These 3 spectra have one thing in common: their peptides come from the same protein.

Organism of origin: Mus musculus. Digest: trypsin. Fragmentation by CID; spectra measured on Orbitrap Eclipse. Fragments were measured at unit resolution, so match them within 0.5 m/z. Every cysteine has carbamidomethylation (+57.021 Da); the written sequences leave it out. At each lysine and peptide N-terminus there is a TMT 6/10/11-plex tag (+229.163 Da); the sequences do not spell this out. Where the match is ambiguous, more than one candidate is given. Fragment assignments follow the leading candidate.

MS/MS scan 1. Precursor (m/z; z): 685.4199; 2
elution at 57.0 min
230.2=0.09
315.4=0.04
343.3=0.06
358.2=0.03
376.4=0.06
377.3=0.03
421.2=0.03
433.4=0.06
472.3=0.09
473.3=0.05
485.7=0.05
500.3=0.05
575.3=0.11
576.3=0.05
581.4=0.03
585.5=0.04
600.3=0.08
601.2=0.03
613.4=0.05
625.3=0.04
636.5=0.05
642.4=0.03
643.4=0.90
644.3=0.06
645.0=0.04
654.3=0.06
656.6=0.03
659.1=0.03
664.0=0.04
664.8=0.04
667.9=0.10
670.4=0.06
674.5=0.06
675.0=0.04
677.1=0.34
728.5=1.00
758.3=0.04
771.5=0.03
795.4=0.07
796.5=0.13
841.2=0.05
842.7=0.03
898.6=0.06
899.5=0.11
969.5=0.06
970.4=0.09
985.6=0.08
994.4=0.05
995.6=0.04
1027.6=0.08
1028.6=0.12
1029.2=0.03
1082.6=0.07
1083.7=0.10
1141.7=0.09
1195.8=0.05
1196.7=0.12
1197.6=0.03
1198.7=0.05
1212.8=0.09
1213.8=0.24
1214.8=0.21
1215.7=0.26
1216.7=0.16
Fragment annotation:
y5: 642.4
y7: 898.6
y8: 1027.6
b1: 343.3
b2: 472.3
b3: 600.3
b4: 728.5
b6: 969.5
b7: 1082.6
b8: 1195.8
a1: 315.4
b3 isotope: 601.2
Peptide call: LEQQIQLIR 99%

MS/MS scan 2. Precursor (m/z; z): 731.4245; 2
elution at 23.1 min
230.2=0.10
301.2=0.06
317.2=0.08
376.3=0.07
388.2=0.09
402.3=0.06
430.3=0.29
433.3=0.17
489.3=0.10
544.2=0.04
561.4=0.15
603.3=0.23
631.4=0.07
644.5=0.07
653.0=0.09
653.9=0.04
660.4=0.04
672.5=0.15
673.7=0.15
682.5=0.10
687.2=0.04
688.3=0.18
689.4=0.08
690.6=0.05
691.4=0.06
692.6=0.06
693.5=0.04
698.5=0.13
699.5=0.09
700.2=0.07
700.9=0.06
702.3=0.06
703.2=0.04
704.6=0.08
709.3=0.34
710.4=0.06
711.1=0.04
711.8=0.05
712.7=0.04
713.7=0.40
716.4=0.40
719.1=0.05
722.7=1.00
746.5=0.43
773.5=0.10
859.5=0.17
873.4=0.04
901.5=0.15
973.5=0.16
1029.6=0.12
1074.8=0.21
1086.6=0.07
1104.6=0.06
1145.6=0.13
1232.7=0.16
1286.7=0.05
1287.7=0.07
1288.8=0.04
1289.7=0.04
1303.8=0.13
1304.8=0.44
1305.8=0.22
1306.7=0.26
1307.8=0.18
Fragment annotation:
y1: 376.3
y2: 433.3
y3: 561.4
y4: 689.4
y5: 746.5
y6: 859.5
y6^2: 430.3
y7: 973.5
y8: 1074.8
y9: 1145.6
b1: 317.2
b2: 388.2
b3: 489.3
b4: 603.3
b5: 716.4
b6: 773.5
b7: 901.5
b8: 1029.6
b9: 1086.6
y3-NH3: 544.2
a7: 873.4
precursor-H2O^2: 722.7
Peptide call: SATNLGQQGK 99%

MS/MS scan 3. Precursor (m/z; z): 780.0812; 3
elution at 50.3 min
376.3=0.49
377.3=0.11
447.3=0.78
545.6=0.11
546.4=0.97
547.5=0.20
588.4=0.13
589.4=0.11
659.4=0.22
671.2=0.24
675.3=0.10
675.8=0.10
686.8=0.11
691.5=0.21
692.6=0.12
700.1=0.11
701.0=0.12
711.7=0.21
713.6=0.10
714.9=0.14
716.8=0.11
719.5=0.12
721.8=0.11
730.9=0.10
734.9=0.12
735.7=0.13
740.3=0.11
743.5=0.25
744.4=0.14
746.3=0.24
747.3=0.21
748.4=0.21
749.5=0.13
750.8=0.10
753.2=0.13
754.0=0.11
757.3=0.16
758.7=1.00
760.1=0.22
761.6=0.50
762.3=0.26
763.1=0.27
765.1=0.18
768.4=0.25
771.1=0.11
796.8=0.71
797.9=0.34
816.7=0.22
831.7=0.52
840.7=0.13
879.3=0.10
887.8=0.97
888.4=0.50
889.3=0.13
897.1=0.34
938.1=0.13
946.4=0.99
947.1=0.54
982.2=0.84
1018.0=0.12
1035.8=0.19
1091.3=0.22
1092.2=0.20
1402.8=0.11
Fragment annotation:
y1: 376.3
y2: 447.3
y3: 546.4
y4: 659.4
y11: 1402.8
b11^2: 675.3
b13^2: 796.8
b14^2: 840.7
b15^2: 897.1
b16^2: 946.4
b17^2: 982.2
y1 isotope: 377.3
y3 isotope: 547.5
Peptide call: TCSIGSTVDQANESIVAK 99%

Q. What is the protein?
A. Rac GTPase-activating protein 1 (Racgap1, Q9WVM1).

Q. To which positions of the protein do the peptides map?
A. LEQQIQLIR (97-105), TCSIGSTVDQANESIVAK (202-219), SATNLGQQGK (611-620).

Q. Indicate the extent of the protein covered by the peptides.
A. The peptides include 37 of the 628 residues of the protein (6%).